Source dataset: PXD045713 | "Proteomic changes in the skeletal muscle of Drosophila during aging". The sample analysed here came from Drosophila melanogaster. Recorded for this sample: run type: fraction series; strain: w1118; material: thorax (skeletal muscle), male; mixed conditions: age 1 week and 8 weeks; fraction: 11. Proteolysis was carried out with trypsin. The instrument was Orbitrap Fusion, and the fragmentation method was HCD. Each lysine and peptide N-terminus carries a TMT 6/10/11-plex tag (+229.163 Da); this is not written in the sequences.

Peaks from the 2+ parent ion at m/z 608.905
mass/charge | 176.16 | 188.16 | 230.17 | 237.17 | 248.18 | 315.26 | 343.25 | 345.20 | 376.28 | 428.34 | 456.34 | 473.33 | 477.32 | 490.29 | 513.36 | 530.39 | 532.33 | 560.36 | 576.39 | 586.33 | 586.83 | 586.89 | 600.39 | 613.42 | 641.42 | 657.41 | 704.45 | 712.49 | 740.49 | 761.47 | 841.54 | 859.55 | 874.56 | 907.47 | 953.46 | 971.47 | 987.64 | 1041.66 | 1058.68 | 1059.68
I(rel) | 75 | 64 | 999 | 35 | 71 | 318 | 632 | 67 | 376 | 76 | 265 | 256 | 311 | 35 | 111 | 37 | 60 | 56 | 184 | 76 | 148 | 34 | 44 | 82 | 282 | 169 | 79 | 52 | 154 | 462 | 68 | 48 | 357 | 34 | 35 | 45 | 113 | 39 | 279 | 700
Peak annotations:
230.17  whole tag
343.25  b1
761.47  y5
376.28  y1
874.56  y6
315.26  a1
477.32  y2
641.42  b4
456.34  b2
576.39  y3
740.49  b5
513.36  b3
613.42  a4
704.45  y4
428.34  a2
841.54  b6
712.49  a5
600.39  p-NH3++
ID: LIGQVTK - confident, 99%
Mods: only the fixed ones
Chemical formula: C50[13C]8H103N11[15N]2O14
Calculated monoisotopic mass: 1215.7957 Da
Matched intensity: 66%
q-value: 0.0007
Measured neutral mass: 1215.795 Da
Residues the ladder does not order: none